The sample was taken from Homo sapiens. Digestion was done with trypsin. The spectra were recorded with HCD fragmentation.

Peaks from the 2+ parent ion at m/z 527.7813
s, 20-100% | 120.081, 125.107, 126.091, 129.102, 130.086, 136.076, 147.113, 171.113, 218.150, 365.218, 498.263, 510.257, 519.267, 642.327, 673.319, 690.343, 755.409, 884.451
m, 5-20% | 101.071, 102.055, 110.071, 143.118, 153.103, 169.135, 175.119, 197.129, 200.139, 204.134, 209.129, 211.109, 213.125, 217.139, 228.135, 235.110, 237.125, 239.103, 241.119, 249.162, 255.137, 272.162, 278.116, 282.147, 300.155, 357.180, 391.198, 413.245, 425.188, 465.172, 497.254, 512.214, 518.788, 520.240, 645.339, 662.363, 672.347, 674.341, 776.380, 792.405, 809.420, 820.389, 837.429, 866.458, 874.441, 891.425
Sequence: [Acetyl]-KELNYFAK, almost certain, 99%
Calculated monoisotopic mass: 1053.5495 Da | Precursor mass error: -1.4 ppm | Intensity explained: 72% | From protein: Phosphoglycerate kinase 1 (PGK1, P00558) | Organism: Homo sapiens | Observed mass: 1053.548 Da | Order taken from the database: N4-Y5
Peaks accounted for: 102.055 imm(E), 120.081 imm(F), 129.102 y1-H2O, 130.086 y1-NH3, 136.076 imm(Y), 143.118 a1, 147.113 y1, 171.113 b1, 200.139 y2-H2O, 218.150 y2, 228.135 internal-LN, 255.137 b4-H2O(2+), 272.162 a2, 278.116 internal-NY, 282.147 b2-H2O, 300.155 b2, 357.180 internal-ELN, 365.218 y3, 391.198 internal-LNY, 510.257 b4-NH3, 519.267 prec-NH3(2+), 520.240 internal-ELNY, 642.327 y5, 673.319 b5-NH3, 690.343 b5, 755.409 y6, 820.389 b6-NH3, 884.451 y7, 891.425 b7-NH3